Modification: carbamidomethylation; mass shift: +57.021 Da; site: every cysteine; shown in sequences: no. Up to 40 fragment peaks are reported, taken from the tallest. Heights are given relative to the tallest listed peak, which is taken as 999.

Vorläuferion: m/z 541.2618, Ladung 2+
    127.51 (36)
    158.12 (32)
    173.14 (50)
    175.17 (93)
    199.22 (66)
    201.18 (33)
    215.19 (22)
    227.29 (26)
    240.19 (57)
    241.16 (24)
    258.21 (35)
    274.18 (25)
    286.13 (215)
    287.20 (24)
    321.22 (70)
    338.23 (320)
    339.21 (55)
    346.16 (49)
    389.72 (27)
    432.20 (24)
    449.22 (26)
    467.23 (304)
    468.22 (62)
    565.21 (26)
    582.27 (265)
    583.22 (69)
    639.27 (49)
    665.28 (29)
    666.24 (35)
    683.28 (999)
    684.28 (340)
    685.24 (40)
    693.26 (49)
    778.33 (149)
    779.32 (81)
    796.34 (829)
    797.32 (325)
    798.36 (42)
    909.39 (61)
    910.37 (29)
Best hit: GDILTDEYR
Estimated confidence: secure, 99%
Chemical formula: C46H72N12O18
Mass error: +0.3 ppm
Matched intensity: 86%
Bonds covered: 7 of 8
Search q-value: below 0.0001
From protein: SnoaL-like domain-containing protein (Tery_5020, Q10UZ2)
Measured neutral mass: 1080.509 Da
Ion assignments: y(1)+ at 175.17; y(2)+ at 338.23; y(3)+ at 467.23; y(4)+ at 582.27; y(5)+ at 683.28; y(6)+ at 796.34; y(7)+ at 909.39; b(2)+ at 173.14; b(3)+ at 286.13; y(1)-NH3+ at 158.12; y(2)-NH3+ at 321.22; y(3)-H2O+ at 449.22; y(4)-NH3+ at 565.21; y(5)-H2O+ at 665.28; y(5)-NH3+ at 666.24; y(6)-H2O+ at 778.33; a(3)+ at 258.21; y(3)+ isotope at 468.22; y(4)+ isotope at 583.22; y(5)+ isotope at 684.28; y(6)+ isotope at 797.32; y(7)+ isotope at 910.37

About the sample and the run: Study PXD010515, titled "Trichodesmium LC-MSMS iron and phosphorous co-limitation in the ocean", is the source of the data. Species sampled: Trichodesmium erythraeum IMS101. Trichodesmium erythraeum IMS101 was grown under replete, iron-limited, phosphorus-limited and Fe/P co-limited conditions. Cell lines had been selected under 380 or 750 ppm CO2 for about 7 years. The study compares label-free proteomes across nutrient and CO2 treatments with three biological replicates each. Experimental condition: strain: IMS101. Protease: trypsin. Acquired on Orbitrap Fusion. Low-resolution MS/MS; allow 0.5 m/z on fragment masses.